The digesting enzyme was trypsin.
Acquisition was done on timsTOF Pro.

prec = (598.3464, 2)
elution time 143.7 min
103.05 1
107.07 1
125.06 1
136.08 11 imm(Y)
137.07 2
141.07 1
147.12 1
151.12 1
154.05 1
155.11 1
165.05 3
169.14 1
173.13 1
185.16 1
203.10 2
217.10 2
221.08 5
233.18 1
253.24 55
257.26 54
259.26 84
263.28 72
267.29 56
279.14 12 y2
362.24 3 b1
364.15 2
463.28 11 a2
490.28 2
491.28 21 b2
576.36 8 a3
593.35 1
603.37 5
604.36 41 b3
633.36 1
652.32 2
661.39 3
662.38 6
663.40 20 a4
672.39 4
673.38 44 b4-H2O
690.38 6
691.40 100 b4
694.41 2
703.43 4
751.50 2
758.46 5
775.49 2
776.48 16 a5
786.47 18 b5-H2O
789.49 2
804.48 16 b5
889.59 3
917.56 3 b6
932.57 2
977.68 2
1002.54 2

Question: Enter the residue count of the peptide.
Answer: A total of 8 residues.

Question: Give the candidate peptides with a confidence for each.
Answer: [TMTpro]-GELSIIPY
Certainty: near certain, 98%

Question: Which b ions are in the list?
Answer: b1, b2, b3, b4, b5 and b6.